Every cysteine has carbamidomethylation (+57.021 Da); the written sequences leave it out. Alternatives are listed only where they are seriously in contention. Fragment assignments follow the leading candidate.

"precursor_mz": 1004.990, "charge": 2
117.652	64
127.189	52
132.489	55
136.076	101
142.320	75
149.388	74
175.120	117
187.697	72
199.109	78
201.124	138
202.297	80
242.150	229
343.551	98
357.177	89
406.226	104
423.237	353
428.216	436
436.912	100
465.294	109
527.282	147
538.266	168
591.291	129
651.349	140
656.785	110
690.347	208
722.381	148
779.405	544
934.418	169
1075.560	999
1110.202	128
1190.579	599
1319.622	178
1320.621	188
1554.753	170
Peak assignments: 175.12 (y1 +R); 423.24 (y3 +FT); 538.27 (y4 +D); 651.35 (y5 +L); 722.38 (y6 +A); 779.41 (y7 +G); 1075.56 (y10 +PAQ); 1190.58 (y11 +D); 1319.62 (y12 +E); 527.28 (b5); 690.35 (b6 +Y); 934.42 (b8 +ED); 242.15 (internal LQ); 357.18 (internal DLQ); 428.22 (internal DLQA); 136.08 (immonium Y); 1320.62 (y12 isotope)
Suggested sequence: VDLQAYEDPAQGALDFTR - 99%
Mods: none; Formula: C88H133N23O31; Theoretical neutral mass: 2007.9538 Da; Organism: Homo sapiens; Precursor neutral mass: 2007.965 Da; Order not fixed by the main ion series: V1-A5, P9-Q11, F16-T17

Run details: Sample source (organism): Homo sapiens. Fragmentation: HCD.